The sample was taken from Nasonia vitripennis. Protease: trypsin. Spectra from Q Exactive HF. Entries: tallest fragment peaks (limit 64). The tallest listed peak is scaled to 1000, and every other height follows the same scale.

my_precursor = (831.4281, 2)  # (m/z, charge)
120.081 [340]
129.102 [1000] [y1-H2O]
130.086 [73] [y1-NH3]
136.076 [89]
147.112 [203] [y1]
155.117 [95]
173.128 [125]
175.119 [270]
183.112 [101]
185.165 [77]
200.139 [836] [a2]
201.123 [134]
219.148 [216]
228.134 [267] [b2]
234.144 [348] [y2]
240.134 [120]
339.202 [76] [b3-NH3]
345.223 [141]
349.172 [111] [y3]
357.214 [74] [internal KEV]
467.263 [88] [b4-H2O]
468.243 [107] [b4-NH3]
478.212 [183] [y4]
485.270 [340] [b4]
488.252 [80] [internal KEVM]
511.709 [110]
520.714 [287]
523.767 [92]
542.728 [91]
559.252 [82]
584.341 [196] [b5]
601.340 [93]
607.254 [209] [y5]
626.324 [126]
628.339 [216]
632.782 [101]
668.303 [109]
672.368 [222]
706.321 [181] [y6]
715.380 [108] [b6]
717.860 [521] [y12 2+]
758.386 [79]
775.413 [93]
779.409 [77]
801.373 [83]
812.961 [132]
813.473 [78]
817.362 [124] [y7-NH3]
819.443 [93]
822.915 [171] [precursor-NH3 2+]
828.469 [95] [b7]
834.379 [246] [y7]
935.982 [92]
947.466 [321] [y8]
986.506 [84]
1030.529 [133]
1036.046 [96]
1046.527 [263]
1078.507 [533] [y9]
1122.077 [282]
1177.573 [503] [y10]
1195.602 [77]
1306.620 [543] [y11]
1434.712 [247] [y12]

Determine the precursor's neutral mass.
1660.842 Da [(m/z − 1.00728) × 2].

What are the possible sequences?
NIKEVMIQVEEDSK (confidence 0.99)

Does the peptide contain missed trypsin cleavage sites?
The missed-cleavage count is 1, with no cut after K3.

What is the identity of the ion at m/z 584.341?
The ion b5 gives the peak at m/z 584.341; it corresponds to the first 5 residues (NIKEV), charge 1+.

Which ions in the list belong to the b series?
b2, b4, b5, b6 and b7.

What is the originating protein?
Paramyosin (100114679, A0A7M7H8N9), residues 775 to 788.